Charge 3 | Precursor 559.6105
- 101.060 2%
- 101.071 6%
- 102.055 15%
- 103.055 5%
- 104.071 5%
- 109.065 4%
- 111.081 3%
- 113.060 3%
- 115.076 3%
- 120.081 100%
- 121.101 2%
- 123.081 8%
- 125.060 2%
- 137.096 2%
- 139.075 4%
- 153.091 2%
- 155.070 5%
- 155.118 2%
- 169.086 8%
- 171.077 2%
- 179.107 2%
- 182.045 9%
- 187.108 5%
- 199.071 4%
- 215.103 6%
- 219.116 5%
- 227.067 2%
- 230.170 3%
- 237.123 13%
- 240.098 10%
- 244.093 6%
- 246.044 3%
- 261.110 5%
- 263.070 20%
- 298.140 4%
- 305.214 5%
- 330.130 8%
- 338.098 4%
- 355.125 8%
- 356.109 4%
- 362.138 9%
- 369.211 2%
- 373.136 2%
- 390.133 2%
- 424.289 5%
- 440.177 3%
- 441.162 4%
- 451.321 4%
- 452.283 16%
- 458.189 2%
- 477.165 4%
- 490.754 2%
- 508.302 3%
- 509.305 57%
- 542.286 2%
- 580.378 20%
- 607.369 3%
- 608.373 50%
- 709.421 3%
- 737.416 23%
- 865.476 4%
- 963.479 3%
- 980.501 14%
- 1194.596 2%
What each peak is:
m/z 101.071: imm Q
m/z 102.055: imm E
m/z 120.081: imm F
m/z 187.108: int. DV-CO
m/z 215.103: int. DV
m/z 237.123: y2
m/z 244.093: int. QD
m/z 263.070: int. DM[Oxidation]
m/z 305.214: intact tag
m/z 330.130: int. DVD
m/z 355.125: int. EQD-H2O
m/z 362.138: int. VDM[Oxidation]
m/z 373.136: int. EQD
m/z 424.289: a1
m/z 452.283: b1
m/z 458.189: int. QDVD
m/z 477.165: int. DVDM[Oxidation]
m/z 509.305: b2
m/z 580.378: a3
m/z 608.373: b3
m/z 709.421: a4
m/z 737.416: b4
m/z 865.476: b5
m/z 963.479: b6-NH3
m/z 980.501: b6
m/z 1194.596: b8
Proposed peptide: [TMTpro]-FGVEQDVDM[Oxidation]VFA
Certainty: confident, 99%
Molecular formula: C69[13C]7H114N14[15N]2O24S; Monoisotopic mass: 1675.8088 Da; Bonds covered: 8 of 11; Protein match: Pyruvate kinase PKM (PKM, P14618); Location: 231-242; Protein's organism: Homo sapiens; Peptide ends: one end was not made by the enzyme; Order not shown by the fragments: V7-D8, M9-V10, F11-A12

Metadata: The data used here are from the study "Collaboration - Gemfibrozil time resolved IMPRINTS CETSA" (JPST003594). The sample was taken from Homo sapiens. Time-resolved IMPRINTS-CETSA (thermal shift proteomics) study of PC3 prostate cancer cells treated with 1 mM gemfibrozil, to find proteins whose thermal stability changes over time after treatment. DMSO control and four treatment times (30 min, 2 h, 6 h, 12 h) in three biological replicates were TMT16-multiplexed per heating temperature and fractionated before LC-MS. Conditions of this sample: strain: PC3; fraction: 5. Digestion: trypsin. Instrument: Q Exactive (fragmentation by HCD).